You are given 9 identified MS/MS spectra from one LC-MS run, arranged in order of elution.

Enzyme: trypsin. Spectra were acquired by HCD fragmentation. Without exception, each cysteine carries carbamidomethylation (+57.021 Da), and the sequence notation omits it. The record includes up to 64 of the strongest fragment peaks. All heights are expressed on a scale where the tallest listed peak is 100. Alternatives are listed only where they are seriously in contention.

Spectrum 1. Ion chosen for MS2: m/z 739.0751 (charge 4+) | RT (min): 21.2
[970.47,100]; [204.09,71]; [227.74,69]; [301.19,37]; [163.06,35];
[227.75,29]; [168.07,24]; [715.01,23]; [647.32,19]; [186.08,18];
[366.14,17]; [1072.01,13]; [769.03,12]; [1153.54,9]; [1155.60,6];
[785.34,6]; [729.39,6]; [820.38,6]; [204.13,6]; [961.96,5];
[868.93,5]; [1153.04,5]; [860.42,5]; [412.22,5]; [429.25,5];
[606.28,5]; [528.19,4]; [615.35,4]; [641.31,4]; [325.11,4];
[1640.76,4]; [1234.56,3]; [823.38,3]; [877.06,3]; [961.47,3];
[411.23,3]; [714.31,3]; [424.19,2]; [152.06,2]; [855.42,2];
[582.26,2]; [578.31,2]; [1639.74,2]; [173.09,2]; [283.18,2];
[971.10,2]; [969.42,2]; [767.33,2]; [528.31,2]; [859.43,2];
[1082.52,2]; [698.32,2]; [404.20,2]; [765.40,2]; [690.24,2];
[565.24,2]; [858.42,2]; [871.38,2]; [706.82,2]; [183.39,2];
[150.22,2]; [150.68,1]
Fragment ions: 204.13: y2 +GK; 301.19: y3 +P; 429.25: y4 +Q; 528.31: y5 +V; 615.35: y6 +S; 729.39: y7 +N; 1155.60: y11; 578.31: y11^2+; 173.09: b2 +TA; 424.19: b4 +NH; 582.26: b6 +SA; 283.18: y3-H2O; 411.23: y4-H2O; 412.22: y4-NH3; 565.24: b6-NH3; 168.07: oxonium HexNAc-2H2O; 186.08: oxonium HexNAc-H2O; 204.09: oxonium HexNAc; 366.14: oxonium HexHexNAc; 528.19: oxonium Hex2HexNAc; 647.32: Y1^3+; 715.01: Y2^3+; 769.03: Y3^3+; 868.93: Y0^2+; 877.06: Y5^3+; 970.47: Y1^2+; 1072.01: Y2^2+; 1153.04: Y3^2+; 1153.54: Y3^2+ M+1
Top hit: TAN[Glycan:HexNAc2Hex5]HSAPSLENSVQPGK
Confidence: 90%
Next best: -
Modifications: an N-glycan of composition HexNAc2Hex5 on N3

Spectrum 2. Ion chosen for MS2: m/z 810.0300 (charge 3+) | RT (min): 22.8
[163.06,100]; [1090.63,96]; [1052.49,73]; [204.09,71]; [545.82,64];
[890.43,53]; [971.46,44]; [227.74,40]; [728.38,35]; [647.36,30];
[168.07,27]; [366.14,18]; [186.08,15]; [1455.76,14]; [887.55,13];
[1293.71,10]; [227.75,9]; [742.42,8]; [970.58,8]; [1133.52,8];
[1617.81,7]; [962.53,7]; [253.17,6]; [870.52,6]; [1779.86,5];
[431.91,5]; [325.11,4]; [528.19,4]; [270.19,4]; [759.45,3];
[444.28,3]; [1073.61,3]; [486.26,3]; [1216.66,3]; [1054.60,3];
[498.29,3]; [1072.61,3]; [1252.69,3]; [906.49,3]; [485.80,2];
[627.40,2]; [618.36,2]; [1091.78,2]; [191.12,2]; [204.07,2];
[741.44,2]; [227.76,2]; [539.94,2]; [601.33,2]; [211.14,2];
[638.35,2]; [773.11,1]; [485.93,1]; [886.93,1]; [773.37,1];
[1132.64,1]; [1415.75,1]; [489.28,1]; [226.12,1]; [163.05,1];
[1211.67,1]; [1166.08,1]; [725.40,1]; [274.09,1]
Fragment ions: 618.36: y5; 270.19: b2 +LR; 627.40: b5 +PLF; 741.44: b6 +N; 601.33: y5-NH3; 253.17: b2-NH3; 168.07: oxonium HexNAc-2H2O; 186.08: oxonium HexNAc-H2O; 204.09: oxonium HexNAc; 366.14: oxonium HexHexNAc; 431.91: Y2^3+; 444.28: Y0^2+; 485.93: Y3^3+; 528.19: oxonium Hex2HexNAc; 539.94: Y4^3+; 545.82: Y1^2+; 647.36: Y2^2+; 728.38: Y3^2+; 887.55: Y0; 890.43: Y5^2+; 1090.63: Y1; 1293.71: Y2; 1455.76: Y3; 1617.81: Y4; 1779.86: Y5; 211.14: int. PL
Top hit: LRPLFN[Glycan:HexNAc2Hex7]K
Confidence: 90%
Next best: -
Modifications: an N-glycan of composition HexNAc2Hex7 on N6

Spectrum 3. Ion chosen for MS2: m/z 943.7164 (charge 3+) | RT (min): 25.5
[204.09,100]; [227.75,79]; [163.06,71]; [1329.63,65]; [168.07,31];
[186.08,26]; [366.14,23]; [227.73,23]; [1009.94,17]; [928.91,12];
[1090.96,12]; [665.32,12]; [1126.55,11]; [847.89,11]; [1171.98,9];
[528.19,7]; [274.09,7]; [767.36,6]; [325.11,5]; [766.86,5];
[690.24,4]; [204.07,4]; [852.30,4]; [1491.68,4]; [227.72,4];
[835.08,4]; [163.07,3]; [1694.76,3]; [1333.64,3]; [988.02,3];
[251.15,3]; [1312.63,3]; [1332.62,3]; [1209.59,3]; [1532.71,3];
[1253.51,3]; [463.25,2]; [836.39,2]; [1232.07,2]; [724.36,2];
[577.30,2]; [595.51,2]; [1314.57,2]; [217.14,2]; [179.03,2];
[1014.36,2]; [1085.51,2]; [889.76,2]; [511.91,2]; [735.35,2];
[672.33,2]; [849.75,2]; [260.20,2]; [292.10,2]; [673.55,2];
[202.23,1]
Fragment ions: 463.25: y5; 577.30: y6 +N; 724.36: y7 +F; 735.35: b7; 836.39: b8 +T; 217.14: a2; 168.07: oxonium HexNAc-2H2O; 186.08: oxonium HexNAc-H2O; 204.09: oxonium HexNAc; 366.14: oxonium HexHexNAc; 528.19: oxonium Hex2HexNAc; 665.32: Y1^2+; 766.86: Y2^2+; 847.89: Y3^2+; 928.91: Y4^2+; 1009.94: Y5^2+; 1126.55: Y0; 1329.63: Y1; 1532.71: Y2; 1694.76: Y3; 767.36: Y2^2+ M+1
Top hit: MLSAFNATSGK plus an N-glycan near 1703 Da; its composition is open
Confidence: 90%
Next best: -

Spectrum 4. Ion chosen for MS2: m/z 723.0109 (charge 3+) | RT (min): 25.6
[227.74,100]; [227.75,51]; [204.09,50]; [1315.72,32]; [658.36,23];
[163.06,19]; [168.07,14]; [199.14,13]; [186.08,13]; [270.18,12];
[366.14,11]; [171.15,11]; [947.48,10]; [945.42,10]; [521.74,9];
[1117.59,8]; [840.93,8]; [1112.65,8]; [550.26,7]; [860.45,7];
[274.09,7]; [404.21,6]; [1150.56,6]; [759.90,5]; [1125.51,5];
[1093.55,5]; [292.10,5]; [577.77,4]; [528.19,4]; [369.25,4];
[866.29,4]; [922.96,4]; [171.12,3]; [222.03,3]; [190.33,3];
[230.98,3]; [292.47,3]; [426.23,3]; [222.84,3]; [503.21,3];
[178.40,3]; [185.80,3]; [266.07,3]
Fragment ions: 199.14: b2 +VV; 270.18: b3 +A; 369.25: b4 +V; 171.15: a2; 168.07: oxonium HexNAc-2H2O; 186.08: oxonium HexNAc-H2O; 204.09: oxonium HexNAc; 366.14: oxonium HexHexNAc; 528.19: oxonium Hex2HexNAc; 658.36: Y1^2+; 759.90: Y2^2+; 840.93: Y3^2+; 1112.65: Y0; 1315.72: Y1
Top hit: VVAVSPANISR with an N-glycan of about 1054 Da, composition not settled
Confidence: 90%
Next best: -

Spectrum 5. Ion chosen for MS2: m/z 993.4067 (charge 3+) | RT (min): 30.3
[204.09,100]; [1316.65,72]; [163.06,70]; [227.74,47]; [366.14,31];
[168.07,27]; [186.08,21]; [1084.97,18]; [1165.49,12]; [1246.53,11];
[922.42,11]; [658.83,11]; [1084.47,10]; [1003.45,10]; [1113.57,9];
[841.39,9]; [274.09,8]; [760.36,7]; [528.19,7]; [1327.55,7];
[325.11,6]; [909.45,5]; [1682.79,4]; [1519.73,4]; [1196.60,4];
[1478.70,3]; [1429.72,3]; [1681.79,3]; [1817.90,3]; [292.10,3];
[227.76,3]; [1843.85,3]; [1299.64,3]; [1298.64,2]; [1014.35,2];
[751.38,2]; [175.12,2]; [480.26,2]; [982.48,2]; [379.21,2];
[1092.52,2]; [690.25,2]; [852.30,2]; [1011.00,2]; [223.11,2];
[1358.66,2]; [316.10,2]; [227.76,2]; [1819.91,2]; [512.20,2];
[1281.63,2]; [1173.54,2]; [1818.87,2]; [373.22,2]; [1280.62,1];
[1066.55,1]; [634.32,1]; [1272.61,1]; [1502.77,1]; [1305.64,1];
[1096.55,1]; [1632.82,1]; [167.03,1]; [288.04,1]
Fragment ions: 175.12: y1 +R; 379.21: y3 +GF; 480.26: y4 +T; 634.32: b6; 922.42: b9-NH3; 223.11: a2; 168.07: oxonium HexNAc-2H2O; 186.08: oxonium HexNAc-H2O; 204.09: oxonium HexNAc; 366.14: oxonium HexHexNAc; 528.19: oxonium Hex2HexNAc; 658.83: Y1^2+; 760.36: Y2^2+; 841.39: Y3^2+; 1003.45: Y5^2+; 1113.57: Y0; 1316.65: Y1; 1519.73: Y2; 1681.79: Y3; 1843.85: Y4; 1682.79: Y3 M+1
Top hit: YSGVNLTGFR plus an N-glycan near 1865 Da; its composition is open
Confidence: 90%
Next best: -

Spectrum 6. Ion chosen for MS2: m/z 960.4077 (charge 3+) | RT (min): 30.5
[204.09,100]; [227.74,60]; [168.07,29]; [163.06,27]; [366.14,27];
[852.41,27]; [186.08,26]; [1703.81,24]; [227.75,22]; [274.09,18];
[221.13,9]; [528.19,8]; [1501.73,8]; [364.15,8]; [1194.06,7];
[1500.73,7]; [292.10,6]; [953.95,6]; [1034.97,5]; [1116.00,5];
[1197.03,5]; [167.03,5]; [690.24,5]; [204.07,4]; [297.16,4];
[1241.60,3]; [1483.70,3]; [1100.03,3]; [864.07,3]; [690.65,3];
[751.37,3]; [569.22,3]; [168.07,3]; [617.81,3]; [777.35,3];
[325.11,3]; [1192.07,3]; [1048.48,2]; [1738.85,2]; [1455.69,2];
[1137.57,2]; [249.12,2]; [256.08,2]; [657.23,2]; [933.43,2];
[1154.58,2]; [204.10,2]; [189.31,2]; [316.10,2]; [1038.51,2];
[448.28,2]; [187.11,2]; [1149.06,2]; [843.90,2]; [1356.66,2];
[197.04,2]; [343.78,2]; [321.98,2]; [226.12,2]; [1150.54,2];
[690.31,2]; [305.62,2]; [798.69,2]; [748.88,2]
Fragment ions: 448.28: y4; 1038.51: y9; 1137.57: y10 +V; 249.12: b2 +TF; 364.15: b3 +D; 617.81: y11-H2O^2+; 221.13: a2; 168.07: oxonium HexNAc-2H2O; 186.08: oxonium HexNAc-H2O; 204.09: oxonium HexNAc; 366.14: oxonium HexHexNAc; 528.19: oxonium Hex2HexNAc; 690.31: Y3^3+; 852.41: Y1^2+; 953.95: Y2^2+; 1034.97: Y3^2+; 1116.00: Y4^2+; 1197.03: Y5^2+; 1500.73: Y0; 1703.81: Y1; 187.11: int. VS; 690.65: Y3^3+ M+1; 1501.73: Y0 M+1
Top hit: TFDVSNFQNSTIK plus an N-glycan near 1378 Da; its composition is open
Confidence: 90%
Next best: -

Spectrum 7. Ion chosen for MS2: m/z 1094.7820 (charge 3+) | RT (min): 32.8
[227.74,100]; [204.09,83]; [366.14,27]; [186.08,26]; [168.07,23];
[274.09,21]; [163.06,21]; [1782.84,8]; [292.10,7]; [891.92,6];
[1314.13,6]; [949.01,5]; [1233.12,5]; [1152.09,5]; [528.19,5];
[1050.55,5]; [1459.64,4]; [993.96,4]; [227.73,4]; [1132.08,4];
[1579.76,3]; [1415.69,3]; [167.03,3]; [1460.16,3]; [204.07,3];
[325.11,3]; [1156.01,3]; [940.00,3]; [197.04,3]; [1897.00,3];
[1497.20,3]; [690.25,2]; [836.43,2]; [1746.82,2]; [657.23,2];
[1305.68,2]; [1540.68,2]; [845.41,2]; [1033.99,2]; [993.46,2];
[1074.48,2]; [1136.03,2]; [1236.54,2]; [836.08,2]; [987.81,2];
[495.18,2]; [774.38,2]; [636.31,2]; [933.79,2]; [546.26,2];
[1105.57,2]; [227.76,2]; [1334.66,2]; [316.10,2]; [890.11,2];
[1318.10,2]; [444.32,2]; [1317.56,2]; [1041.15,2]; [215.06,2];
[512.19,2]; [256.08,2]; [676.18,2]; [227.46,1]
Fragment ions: 546.26: y4; 774.38: y6 +DI; 845.41: y7 +A; 1105.57: y9 +FL; 1305.68: y11 +SI; 168.07: oxonium HexNAc-2H2O; 186.08: oxonium HexNAc-H2O; 204.09: oxonium HexNAc; 366.14: oxonium HexHexNAc; 528.19: oxonium Hex2HexNAc; 891.92: Y1^2+; 993.46: Y2^2+; 1236.54: Y5^2+; 1579.76: Y0; 1782.84: Y1; 993.96: Y2^2+ M+1
Top hit: NCSIFLADINQER with an N-glycan of about 1703 Da, composition not settled
Confidence: 90%
Next best: -

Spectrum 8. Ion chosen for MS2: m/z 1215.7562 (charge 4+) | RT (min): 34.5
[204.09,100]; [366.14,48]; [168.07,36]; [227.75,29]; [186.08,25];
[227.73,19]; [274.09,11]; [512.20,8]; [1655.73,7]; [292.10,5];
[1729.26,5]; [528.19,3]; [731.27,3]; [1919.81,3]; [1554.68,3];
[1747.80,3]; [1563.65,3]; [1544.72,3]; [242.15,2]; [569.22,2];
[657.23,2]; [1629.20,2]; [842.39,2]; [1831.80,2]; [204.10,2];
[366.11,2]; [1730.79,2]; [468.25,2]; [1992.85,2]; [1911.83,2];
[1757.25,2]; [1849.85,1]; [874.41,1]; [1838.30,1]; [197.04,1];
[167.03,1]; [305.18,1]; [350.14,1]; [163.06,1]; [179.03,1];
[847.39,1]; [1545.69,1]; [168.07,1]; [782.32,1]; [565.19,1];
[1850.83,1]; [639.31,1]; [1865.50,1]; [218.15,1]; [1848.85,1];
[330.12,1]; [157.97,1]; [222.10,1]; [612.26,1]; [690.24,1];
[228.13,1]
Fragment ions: 218.15: y2 +AK; 305.18: y3 +S; 468.25: y4 +Y; 639.31: y6 +GN; 1544.72: y14; 242.15: b2 +LQ; 847.39: b8; 1563.65: b13; 168.07: oxonium HexNAc-2H2O; 186.08: oxonium HexNAc-H2O; 204.09: oxonium HexNAc; 366.14: oxonium HexHexNAc; 512.20: oxonium HexHexNAcFuc; 528.19: oxonium Hex2HexNAc; 1655.73: Y1^2+; 1757.25: Y2^2+; 1838.30: Y3^2+
Top hit: LQAQDSGFYECYTPSTDTQYLGNYSAK carrying about 1753 Da of N-glycan of unsettled composition
Confidence: 90%
Next best: -

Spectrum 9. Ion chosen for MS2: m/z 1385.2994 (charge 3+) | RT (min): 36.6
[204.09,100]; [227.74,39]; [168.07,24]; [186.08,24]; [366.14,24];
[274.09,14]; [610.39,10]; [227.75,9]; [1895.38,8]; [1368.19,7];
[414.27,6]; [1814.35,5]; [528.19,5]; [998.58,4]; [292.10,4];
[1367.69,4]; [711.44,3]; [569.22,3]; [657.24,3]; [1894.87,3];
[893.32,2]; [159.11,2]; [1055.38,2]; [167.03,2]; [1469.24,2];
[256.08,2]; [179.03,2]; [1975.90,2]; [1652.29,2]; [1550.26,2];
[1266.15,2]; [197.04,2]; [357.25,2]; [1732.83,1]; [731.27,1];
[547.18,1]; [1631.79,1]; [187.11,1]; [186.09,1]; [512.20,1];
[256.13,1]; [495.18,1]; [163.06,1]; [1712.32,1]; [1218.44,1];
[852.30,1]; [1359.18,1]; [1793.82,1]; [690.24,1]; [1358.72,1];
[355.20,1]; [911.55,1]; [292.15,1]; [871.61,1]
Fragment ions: 357.25: y3 +PIK; 414.27: y4 +G; 610.39: y6 +PV; 711.44: y7 +T; 911.55: y9 +SL; 998.58: y10 +S; 1358.72: y13 +CTV; 187.11: b2 +SV; 256.13: b3-H2O; 355.20: b4-H2O; 159.11: a2; 168.07: oxonium HexNAc-2H2O; 186.08: oxonium HexNAc-H2O; 204.09: oxonium HexNAc; 366.14: oxonium HexHexNAc; 528.19: oxonium Hex2HexNAc; 1266.15: Y0^2+; 1367.69: Y1^2+; 1469.24: Y2^2+; 1550.26: Y3^2+; 1712.32: Y5^2+; 1368.19: Y1^2+ M+1
Top hit: SVSVAAGDSATLNCTVSSLTPVGPIK, glycosylated (about 1623 Da of glycan, composition uncertain)
Confidence: 90%
Next best: -